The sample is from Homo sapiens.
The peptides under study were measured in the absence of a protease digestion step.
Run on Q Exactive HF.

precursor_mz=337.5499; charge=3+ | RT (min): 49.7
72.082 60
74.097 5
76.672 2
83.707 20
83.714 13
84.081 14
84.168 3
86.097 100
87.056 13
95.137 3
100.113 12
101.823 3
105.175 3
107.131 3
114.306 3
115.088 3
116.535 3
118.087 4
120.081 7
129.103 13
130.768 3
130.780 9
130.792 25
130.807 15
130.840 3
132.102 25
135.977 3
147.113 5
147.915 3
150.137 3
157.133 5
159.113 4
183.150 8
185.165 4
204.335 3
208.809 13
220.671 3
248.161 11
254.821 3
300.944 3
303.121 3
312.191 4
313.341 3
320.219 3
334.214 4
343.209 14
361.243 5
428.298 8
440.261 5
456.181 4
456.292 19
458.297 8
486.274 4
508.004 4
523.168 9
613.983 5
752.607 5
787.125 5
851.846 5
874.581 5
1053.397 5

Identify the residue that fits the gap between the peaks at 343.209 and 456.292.
That is a gap of 113.083, so it matches leucine or isoleucine (L/I) (residue mass 113.084).

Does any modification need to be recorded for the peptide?
Negative.

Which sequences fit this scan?
1. SVRLPPITK: 99%

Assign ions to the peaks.
147.113 (y1+), 248.161 (y2+), 361.243 (y3+), 458.297 (y4+), 343.209 (b3+), 456.292 (b4+), 129.103 (y1-H2O+), 159.113 (a2+), 428.298 (a4+), 312.191 (int PIT), 72.082 (V immonium), 84.081 (K-NH3 immonium), 86.097 (L/I immonium)

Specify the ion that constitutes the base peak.
The ion L/I immonium gives the peak at m/z 86.097; it corresponds to the immonium ion of leucine or isoleucine.

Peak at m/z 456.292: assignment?
What appears at m/z 456.292 is b4+, namely the first 4 residues (SVRL), charge 1+.